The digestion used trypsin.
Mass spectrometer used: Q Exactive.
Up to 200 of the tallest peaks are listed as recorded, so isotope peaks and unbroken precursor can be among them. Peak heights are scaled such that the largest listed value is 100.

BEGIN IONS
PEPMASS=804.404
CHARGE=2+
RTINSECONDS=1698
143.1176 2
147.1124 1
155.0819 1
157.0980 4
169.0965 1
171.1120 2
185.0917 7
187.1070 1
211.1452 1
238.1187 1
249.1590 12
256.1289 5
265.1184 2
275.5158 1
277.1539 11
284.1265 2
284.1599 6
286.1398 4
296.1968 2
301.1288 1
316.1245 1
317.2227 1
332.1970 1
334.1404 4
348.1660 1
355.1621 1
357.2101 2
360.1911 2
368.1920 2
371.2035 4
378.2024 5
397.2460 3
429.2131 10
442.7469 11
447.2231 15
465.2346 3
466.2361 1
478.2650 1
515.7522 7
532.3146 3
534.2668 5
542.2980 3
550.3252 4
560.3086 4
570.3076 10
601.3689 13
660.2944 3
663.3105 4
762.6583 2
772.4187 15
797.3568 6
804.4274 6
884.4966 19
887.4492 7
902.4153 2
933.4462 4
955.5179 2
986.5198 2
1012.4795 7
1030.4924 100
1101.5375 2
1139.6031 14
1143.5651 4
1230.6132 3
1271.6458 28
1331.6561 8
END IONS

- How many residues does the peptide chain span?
  Residues: 14.

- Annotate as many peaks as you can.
  147.1124: y(1), 371.2035: y(3), 534.2668: y(4), 663.3105: y(5), 933.4462: y(8), 1030.4924: y(9), 515.7522: y(9)++, 1143.5651: y(10), 1230.6132: y(11), 1331.6561: y(12), 277.1539: b(2), 378.2024: b(3), 465.2346: b(4), 1012.4795: y(9)-H2O, 360.1911: b(3)-H2O, 447.2231: b(4)-H2O, 560.3086: b(5)-H2O, 249.1590: a(2), 155.0819: int PG, 211.1452: int IP, 265.1184: int YT, 301.1288: int YH, 368.1920: int PGNV, 660.2944: int PGNVEY, 466.2361: b(4) M+1

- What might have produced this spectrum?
  1. LYTSIPGNVEYHSK: very strong

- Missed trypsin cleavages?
  No site was missed.

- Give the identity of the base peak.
  m/z 1030.4924 corresponds to y(9), i.e. the last 9 residues (PGNVEYHSK), charge 1+.

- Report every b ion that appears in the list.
  b2, b3 and b4.

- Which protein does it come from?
  Transducin/WD40 repeat-like superfamily protein (TWD40-1, F4J0P2), residues 497 to 510; it is shared, with other genes numbering 5.